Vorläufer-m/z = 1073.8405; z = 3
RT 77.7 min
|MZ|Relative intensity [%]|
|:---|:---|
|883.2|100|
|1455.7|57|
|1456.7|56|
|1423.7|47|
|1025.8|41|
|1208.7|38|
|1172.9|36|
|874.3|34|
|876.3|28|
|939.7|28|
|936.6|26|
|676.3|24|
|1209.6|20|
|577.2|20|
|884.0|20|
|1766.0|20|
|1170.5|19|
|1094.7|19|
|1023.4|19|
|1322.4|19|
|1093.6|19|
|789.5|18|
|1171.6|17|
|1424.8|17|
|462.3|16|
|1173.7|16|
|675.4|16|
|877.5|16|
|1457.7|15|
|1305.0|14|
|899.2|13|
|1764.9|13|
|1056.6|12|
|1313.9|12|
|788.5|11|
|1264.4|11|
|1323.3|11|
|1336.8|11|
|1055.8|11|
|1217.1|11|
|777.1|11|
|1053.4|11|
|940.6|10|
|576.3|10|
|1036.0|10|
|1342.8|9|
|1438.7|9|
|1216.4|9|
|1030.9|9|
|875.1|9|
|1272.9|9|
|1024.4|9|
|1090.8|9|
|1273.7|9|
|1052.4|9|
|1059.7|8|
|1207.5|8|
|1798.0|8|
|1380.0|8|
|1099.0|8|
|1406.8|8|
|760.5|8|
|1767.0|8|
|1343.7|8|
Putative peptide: DM[Oxidation]KEQEVFFGDIPLMSQNGTFIVN[Deamidated]GTER 0.65; DM[Oxidation]KEQEVFFGDIPLMSQN[Deamidated]GTFIVNGTER 0.25
Same sequence; the site is what is uncertain.
Observed mass: 3218.500 Da
Marked peaks under the best match: 462.3 (y4), 577.2 (y5), 676.3 (y6), 760.5 (b6-NH3), 777.1 (b13++), 789.5 (y7), 876.3 (b7), 877.5 (b7 isotope), 883.2 (y16++), 899.2 (b15++), 936.6 (y8), 939.7 (y17++), 1023.4 (b8), 1024.4 (b8 isotope), 1025.8 (y19++), 1094.7 (y10), 1099.0 (y20++), 1170.5 (b9), 1171.6 (b9 isotope), 1172.9 (y21++), 1208.7 (y11), 1216.4 (b21++), 1272.9 (b22++), 1322.4 (b23++), 1336.8 (y12), 1380.0 (b24++), 1423.7 (y13), 1424.8 (y13 isotope), 1438.7 (b12-NH3), 1455.7 (b12), 1456.7 (b12 isotope), 1764.9 (y16)

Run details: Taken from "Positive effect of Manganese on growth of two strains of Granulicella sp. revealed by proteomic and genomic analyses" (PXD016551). Sample species: Granulicella sp. Sample details: strain: WH15; genome: CP042596; material: cells (cytosolic protein extract); time: day 4 of growth; medium: PSYL5 medium. Protease used: trypsin. The mass spectrometer used was LTQ Orbitrap Velos, with CID as the fragmentation method. The fragment scans are low resolution (about ±0.5 m/z).